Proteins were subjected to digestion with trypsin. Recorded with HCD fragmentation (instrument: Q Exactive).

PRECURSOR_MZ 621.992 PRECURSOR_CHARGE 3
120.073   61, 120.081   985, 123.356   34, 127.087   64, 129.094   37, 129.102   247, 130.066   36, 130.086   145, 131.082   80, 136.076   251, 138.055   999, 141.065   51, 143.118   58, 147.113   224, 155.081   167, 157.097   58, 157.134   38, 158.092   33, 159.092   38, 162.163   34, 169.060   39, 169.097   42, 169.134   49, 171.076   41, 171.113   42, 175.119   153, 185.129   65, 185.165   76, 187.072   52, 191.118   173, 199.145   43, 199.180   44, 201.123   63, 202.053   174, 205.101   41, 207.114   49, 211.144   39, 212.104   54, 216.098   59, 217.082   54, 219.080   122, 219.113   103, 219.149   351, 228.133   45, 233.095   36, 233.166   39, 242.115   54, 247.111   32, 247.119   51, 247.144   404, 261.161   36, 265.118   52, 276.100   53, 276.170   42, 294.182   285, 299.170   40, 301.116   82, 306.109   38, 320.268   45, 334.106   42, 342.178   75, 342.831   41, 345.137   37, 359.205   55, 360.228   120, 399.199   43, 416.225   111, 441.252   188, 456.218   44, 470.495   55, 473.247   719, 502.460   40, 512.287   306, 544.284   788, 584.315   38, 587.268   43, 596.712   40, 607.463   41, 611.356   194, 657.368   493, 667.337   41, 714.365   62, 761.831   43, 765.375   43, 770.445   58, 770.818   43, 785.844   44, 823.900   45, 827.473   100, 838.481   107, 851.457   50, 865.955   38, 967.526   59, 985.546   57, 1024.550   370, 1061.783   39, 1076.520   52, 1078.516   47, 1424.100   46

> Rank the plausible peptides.
#1 VFIMTASEGTGIIAGGPSR	0.99

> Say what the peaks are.
Imm-F at 120.08, y6 at 544.28, y5 at 473.25, y7 at 657.37, b2 at 247.14, a2 at 219.15, y1 at 175.12, b3 at 360.23, y4 at 416.23, y9 at 827.47, y3-NH3 at 342.18, y11-H2O at 967.53, internal GTG at 216.10, y8 at 770.45, y11 at 985.55, y3 at 359.21, internal GGP at 212.10, internal GPS at 242.12, y5-NH3 at 456.22, y4-NH3 at 399.20, internal IAGG at 299.17, y1-NH3 at 158.09